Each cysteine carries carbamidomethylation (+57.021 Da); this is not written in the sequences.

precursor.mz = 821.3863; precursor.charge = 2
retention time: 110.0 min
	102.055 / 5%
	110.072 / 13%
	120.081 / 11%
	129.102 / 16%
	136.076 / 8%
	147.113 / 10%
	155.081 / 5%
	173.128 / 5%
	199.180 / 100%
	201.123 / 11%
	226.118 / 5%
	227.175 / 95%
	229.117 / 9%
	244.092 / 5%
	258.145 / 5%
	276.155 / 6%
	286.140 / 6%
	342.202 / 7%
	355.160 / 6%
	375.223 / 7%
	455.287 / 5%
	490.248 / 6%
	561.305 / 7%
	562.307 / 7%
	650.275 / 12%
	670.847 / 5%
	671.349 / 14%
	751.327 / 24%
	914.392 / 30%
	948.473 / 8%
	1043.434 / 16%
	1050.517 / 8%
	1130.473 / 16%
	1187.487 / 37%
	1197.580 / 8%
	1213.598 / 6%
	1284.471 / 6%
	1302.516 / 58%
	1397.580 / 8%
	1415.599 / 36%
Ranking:
- ILLDGSEYTCDVEK (prob. 99%)
Modified residues: only the fixed ones | Calculated mass: 1640.7604 Da | Mass error: -1.4 ppm | Intensity explained: 82% | Bond coverage: 12 of 13 | Organism: Homo sapiens | Specificity: one end was not made by the enzyme | Order taken from the database: none
Assigned peaks: y1 at 147.113 | y2 at 276.155 | y3 at 375.223 | y4 at 490.248 | y5 at 650.275 | y6 at 751.327 | y7 at 914.392 | y8 at 1043.434 | y9 at 1130.473 | y10 at 1187.487 | y11 at 1302.516 | y12 at 1415.599 | b2 at 227.175 | b4 at 455.287 | y1-H2O at 129.102 | y2-H2O at 258.145 | y12-H2O at 1397.580 | a2 at 199.180 | int(LD-CO) at 201.123 | int(LD) at 229.117 | int(LDG) at 286.140 | int(LLD) at 342.202 | imm E at 102.055 | imm Y at 136.076

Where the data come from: Organism(s): Homo sapiens. Conditions of this sample: material: brain; extract: sarkosyl-insoluble fraction; method: label-free LC-MS/MS, Q Exactive Plus. The peptides come from proteins digested with trypsin. The data were collected using HCD fragmentation.